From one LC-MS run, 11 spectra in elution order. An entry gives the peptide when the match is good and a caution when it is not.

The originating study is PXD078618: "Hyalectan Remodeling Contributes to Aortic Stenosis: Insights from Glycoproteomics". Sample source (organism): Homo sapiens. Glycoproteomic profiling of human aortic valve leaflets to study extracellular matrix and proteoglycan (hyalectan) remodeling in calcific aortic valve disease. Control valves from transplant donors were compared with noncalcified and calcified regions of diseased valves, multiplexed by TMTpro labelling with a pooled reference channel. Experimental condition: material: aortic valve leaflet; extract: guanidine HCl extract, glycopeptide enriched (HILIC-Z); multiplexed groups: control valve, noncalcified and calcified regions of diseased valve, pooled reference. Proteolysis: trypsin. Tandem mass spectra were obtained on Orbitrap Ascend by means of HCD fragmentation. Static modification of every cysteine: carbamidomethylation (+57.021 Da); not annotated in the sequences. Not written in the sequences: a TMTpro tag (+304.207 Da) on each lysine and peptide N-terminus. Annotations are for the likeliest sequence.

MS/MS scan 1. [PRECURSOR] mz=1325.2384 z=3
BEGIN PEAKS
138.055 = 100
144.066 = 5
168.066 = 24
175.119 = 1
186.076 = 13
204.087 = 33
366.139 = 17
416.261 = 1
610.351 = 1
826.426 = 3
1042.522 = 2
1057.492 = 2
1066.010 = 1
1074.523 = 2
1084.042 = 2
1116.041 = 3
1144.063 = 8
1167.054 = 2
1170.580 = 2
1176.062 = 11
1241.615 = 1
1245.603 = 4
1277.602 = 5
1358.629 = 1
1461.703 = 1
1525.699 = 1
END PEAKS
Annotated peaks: 138.055 = oxonium HexNAc fragment, 144.066 = oxonium HexNAc fragment, 168.066 = oxonium HexNAc-2H2O, 175.119 = y1, 186.076 = oxonium HexNAc-H2O, 204.087 = oxonium HexNAc, 366.139 = oxonium HexHexNAc, 416.261 = y3, 610.351 = b3, 826.426 = b5, 1057.492 = b7, 1074.523 = y9-NH3, 1170.580 = b8, 1176.062 = Y1++, 1241.615 = b9, 1277.602 = Y2++, 1358.629 = Y3++
Hits:
* GTFTDCALAN[Glycan:HexNAc5Hex5]M[Oxidation]TEQIR [90%]
Mods: an N-glycan of composition HexNAc5Hex5 on N10 and oxidation on M11
Formula: C153[13C]7H262N28[15N]2O81S2
Mass error: +0.3 ppm
Explained intensity: 91%
Backbone bonds with an ion: 7 of 15
Source protein: Collagen alpha-2(VI) chain (COL6A2, P12110)

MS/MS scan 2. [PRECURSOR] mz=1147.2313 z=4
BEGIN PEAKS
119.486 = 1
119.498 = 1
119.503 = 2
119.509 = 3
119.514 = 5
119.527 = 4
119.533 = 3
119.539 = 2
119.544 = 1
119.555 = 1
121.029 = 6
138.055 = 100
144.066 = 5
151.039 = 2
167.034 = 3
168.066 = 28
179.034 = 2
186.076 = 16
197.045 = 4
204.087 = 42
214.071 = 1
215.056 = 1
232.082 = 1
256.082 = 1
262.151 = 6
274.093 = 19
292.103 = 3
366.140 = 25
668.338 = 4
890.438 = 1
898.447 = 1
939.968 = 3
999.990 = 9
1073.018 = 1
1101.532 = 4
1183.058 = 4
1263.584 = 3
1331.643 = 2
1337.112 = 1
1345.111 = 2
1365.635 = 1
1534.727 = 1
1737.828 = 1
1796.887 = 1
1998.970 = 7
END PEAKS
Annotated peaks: 138.055 = oxonium HexNAc fragment, 144.066 = oxonium HexNAc fragment, 168.066 = oxonium HexNAc-2H2O, 186.076 = oxonium HexNAc-H2O, 204.087 = oxonium HexNAc, 262.151 = y2, 274.093 = oxonium NeuAc-H2O, 292.103 = oxonium NeuAc, 366.140 = oxonium HexHexNAc, 668.338 = y6, 898.447 = Y0++, 999.990 = Y1++, 1073.018 = Y1+Fuc++, 1101.532 = y10, 1263.584 = Y4++, 1534.727 = b11, 1998.970 = Y1
Hits:
* FEN[Glycan:HexNAc6Hex7Fuc1NeuAc1]QTGFPPPDSR [90%]
Mods: an N-glycan of composition HexNAc6Hex7Fuc1NeuAc1 on N3
Formula: C181[13C]7H294N26[15N]2O102
Mass error: +2.3 ppm
Explained intensity: 81%
Backbone bonds with an ion: 3 of 12
Source protein: Versican core protein (VCAN, P13611)

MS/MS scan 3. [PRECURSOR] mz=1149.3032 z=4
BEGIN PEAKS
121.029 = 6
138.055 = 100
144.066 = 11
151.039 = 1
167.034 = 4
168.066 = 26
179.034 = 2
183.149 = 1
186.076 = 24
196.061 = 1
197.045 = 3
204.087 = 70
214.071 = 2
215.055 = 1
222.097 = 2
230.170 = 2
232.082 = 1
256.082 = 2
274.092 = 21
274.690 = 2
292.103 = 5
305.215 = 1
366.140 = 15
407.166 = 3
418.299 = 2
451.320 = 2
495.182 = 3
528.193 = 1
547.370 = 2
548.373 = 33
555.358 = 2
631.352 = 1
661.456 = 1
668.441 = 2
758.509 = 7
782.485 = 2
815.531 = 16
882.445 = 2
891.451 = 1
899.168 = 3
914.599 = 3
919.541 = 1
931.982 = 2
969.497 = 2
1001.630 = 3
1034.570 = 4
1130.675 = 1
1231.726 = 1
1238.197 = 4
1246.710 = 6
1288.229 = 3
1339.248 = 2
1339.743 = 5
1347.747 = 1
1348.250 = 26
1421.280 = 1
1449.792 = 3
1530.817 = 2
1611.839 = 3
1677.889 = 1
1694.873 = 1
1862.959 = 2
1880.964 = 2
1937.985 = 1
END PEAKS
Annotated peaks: nothing assigned
Hits: no reliable match

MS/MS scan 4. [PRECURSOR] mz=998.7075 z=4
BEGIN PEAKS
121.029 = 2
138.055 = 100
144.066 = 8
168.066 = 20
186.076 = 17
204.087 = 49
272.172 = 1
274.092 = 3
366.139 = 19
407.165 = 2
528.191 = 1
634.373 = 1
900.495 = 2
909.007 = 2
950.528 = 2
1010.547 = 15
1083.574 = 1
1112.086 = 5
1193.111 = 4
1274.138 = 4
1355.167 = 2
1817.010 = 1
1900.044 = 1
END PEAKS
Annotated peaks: nothing assigned
Hits: no confident match

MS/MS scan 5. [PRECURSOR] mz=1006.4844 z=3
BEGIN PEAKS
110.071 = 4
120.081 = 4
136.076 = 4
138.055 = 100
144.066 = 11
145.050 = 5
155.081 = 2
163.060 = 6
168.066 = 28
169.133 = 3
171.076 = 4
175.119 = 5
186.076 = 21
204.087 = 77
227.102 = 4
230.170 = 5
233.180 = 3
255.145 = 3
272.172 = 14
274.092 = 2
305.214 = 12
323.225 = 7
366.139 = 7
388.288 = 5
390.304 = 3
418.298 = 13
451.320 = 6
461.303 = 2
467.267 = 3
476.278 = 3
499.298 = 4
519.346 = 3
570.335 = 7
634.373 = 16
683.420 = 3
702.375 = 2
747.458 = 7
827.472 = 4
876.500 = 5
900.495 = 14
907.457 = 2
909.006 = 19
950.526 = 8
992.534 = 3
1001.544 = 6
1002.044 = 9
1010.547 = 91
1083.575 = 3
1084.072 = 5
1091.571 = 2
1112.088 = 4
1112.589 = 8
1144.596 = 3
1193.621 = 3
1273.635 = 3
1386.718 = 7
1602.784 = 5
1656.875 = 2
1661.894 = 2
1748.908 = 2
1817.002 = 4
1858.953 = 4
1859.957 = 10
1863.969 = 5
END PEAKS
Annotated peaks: 138.055 = oxonium HexNAc fragment, 144.066 = oxonium HexNAc fragment, 168.066 = oxonium HexNAc-2H2O, 175.119 = y1, 186.076 = oxonium HexNAc-H2O, 204.087 = oxonium HexNAc, 255.145 = y2-NH3, 272.172 = y2, 305.214 = whole tag, 366.139 = oxonium HexHexNAc, 390.304 = a1, 418.298 = b1, 499.298 = y4, 519.346 = b2, 570.335 = y5, 634.373 = b3, 683.420 = y6, 747.458 = b4, 827.472 = y8, 876.500 = b5, 909.006 = Y0++, 1010.547 = Y1++, 1083.575 = Y1+Fuc++, 1084.072 = Y1+Fuc++ 13C, 1112.088 = Y2++, 1112.589 = Y2++ 13C, 1817.002 = Y0
Hits:
* ITDIEN[Glycan:HexNAc2Hex4Fuc1]GSLANIPR [90%]
Mods: an N-glycan of composition HexNAc2Hex4Fuc1 on N6
Formula: C118[13C]7H210N22[15N]2O60
Mass error: +0.6 ppm
Explained intensity: 74%
Backbone bonds with an ion: 11 of 13
Source protein: Asporin (ASPN, Q9BXN1)

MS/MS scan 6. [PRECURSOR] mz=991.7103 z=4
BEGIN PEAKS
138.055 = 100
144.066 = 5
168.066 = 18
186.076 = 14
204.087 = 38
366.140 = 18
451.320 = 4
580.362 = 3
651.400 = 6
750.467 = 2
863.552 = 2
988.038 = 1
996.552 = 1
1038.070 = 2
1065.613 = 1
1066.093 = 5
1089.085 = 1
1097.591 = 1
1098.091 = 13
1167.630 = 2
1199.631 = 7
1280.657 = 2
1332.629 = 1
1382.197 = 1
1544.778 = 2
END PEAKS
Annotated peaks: 138.055 = oxonium HexNAc fragment, 144.066 = oxonium HexNAc fragment, 168.066 = oxonium HexNAc-2H2O, 186.076 = oxonium HexNAc-H2O, 204.087 = oxonium HexNAc, 366.140 = oxonium HexHexNAc, 451.320 = y1, 580.362 = y2, 651.400 = y3, 750.467 = y4, 863.552 = y5, 996.552 = Y0++, 1065.613 = y7, 1098.091 = Y1++, 1199.631 = Y2++, 1280.657 = Y3++
Hits:
* NM[Oxidation]TLFSDLVAEK with an N-glycan of about 1972 Da, composition not settled [90%]

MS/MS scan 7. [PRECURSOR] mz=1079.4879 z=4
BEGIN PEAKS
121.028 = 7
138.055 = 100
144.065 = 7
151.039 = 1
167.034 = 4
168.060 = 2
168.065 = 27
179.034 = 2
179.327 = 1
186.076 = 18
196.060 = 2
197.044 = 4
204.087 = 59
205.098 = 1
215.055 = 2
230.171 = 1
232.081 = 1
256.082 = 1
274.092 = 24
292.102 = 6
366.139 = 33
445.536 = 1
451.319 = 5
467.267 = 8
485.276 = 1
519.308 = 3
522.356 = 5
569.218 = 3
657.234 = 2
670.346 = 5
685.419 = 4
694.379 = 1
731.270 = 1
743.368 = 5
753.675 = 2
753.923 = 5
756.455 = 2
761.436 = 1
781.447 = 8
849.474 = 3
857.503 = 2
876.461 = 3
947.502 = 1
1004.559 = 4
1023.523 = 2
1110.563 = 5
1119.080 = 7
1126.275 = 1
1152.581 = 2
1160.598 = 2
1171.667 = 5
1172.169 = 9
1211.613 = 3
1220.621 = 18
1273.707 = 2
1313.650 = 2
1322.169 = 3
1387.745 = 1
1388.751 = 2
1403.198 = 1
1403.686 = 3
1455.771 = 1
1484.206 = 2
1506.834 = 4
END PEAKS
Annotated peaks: 138.055 = oxonium HexNAc fragment, 144.065 = oxonium HexNAc fragment, 168.065 = oxonium HexNAc-2H2O, 186.076 = oxonium HexNAc-H2O, 204.087 = oxonium HexNAc, 366.139 = oxonium HexHexNAc, 451.319 = y1, 519.308 = b2, 522.356 = y2, 685.419 = y3, 756.455 = y4, 761.436 = b4, 857.503 = y5, 876.461 = b5, 1023.523 = b6, 1119.080 = Y0++, 1152.581 = b7, 1220.621 = Y1++, 1322.169 = Y2++, 1484.206 = Y4++
Hits:
* VDLEDFENNTAYAK carrying about 2077 Da of N-glycan of unsettled composition, taking the precursor as the M+1 isotope peak [90%]

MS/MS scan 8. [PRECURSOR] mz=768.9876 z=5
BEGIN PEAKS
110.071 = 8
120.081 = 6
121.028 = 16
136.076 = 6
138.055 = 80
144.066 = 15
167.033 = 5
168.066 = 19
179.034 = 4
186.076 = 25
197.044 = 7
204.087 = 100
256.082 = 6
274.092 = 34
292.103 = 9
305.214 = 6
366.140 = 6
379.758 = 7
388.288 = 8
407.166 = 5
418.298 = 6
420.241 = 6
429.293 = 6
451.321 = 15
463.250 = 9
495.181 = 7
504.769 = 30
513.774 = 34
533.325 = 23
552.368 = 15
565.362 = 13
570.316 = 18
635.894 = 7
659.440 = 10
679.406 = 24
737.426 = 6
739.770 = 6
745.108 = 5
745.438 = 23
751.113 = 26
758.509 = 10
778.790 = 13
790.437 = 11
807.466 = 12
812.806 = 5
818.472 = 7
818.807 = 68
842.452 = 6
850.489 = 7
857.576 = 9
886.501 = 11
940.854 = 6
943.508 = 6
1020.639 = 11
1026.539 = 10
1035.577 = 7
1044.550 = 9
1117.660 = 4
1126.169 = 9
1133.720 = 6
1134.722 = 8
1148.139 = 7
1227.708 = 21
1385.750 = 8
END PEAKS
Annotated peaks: nothing assigned
Hits: none found

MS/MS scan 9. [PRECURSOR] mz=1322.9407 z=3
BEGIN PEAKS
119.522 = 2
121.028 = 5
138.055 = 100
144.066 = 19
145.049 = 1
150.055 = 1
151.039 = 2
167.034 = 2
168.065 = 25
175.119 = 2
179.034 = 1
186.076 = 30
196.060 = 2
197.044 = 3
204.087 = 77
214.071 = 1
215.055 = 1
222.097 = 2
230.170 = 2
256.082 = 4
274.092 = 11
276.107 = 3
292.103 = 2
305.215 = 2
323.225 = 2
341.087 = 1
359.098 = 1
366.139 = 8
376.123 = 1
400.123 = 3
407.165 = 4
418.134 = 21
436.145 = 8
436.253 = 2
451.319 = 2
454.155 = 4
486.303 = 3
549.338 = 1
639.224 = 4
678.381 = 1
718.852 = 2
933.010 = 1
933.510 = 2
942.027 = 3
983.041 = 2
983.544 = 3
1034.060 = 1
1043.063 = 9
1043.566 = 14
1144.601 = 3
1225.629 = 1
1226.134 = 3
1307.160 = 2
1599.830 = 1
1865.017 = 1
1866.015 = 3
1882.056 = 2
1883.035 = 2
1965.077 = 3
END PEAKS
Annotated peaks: 138.055 = oxonium HexNAc fragment, 144.066 = oxonium HexNAc fragment, 168.065 = oxonium HexNAc-2H2O, 175.119 = y1, 186.076 = oxonium HexNAc-H2O, 204.087 = oxonium HexNAc, 274.092 = oxonium NeuAc-H2O, 292.103 = oxonium NeuAc, 305.215 = whole tag, 366.139 = oxonium HexHexNAc, 436.253 = b1, 486.303 = y4, 549.338 = b2, 678.381 = b3, 1043.063 = Y1++, 1043.566 = Y1++ 13C, 1144.601 = Y2++, 1225.629 = Y3++, 1226.134 = Y3++ 13C, 1882.056 = Y0
Hits:
* MIENGSLSFLPTLR, glycosylated (about 2085 Da of glycan, composition uncertain) [90%]

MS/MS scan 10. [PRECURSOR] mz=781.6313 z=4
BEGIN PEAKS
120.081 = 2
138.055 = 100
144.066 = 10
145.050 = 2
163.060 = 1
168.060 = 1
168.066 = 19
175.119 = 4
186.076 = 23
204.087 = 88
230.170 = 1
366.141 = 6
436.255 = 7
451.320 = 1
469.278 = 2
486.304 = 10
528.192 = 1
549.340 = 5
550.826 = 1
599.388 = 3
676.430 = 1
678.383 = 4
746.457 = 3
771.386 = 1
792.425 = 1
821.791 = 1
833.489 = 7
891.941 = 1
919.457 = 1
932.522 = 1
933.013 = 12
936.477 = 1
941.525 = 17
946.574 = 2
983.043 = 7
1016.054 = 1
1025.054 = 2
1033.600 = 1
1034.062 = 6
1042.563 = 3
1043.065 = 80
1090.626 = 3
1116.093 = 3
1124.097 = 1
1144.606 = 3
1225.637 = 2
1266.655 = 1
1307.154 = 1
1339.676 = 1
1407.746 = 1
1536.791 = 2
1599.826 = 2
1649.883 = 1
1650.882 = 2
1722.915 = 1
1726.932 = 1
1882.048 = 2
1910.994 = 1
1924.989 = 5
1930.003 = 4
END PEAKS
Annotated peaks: 120.081 = immonium F, 138.055 = oxonium HexNAc fragment, 144.066 = oxonium HexNAc fragment, 168.066 = oxonium HexNAc-2H2O, 175.119 = y1, 186.076 = oxonium HexNAc-H2O, 204.087 = oxonium HexNAc, 366.141 = oxonium HexHexNAc, 436.255 = b1, 469.278 = y4-NH3, 486.304 = y4, 528.192 = oxonium Hex2HexNAc, 549.340 = b2, 599.388 = y5, 678.383 = b3, 746.457 = y6, 792.425 = b4, 833.489 = y7, 919.457 = b6-NH3, 936.477 = b6, 941.525 = Y0++, 946.574 = y8, 1033.600 = y9, 1043.065 = Y1++, 1090.626 = y10, 1116.093 = Y1+Fuc++, 1144.606 = Y2++, 1225.637 = Y3++, 1882.048 = Y0
Hits:
* MIEN[Glycan:HexNAc3Hex3Fuc1]GSLSFLPTLR [90%]
Mods: an N-glycan of composition HexNAc3Hex3Fuc1 on N4
Formula: C126[13C]7H220N22[15N]2O58S
Mass error: +2.0 ppm
Explained intensity: 85%
Backbone bonds with an ion: 11 of 13
Source protein: Biglycan (BGN, P21810)

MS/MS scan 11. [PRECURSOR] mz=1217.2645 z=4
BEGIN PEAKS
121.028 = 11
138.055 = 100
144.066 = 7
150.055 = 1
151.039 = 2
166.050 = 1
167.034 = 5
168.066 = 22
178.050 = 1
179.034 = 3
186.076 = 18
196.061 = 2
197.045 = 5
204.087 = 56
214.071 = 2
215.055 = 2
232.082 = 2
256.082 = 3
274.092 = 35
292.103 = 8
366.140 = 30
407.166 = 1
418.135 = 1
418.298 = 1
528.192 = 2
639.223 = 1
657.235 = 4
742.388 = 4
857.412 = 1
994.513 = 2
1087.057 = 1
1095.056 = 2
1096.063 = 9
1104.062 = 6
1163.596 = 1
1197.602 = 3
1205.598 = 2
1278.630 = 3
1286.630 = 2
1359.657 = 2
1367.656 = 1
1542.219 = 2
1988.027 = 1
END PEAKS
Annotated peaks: 138.055 = oxonium HexNAc fragment, 144.066 = oxonium HexNAc fragment, 168.066 = oxonium HexNAc-2H2O, 186.076 = oxonium HexNAc-H2O, 204.087 = oxonium HexNAc, 274.092 = oxonium NeuAc-H2O, 292.103 = oxonium NeuAc, 366.140 = oxonium HexHexNAc, 418.298 = b1, 528.192 = oxonium Hex2HexNAc, 657.235 = oxonium HexHexNAcNeuAc, 742.388 = y5, 857.412 = y6, 994.513 = Y0++, 1096.063 = Y1++, 1197.602 = Y2++, 1278.630 = Y3++, 1359.657 = Y4++, 1367.656 = y11-H2O, 1988.027 = Y0
Hits:
* LANLTQGEDQYYLR plus an N-glycan near 2878 Da; its composition is open [90%]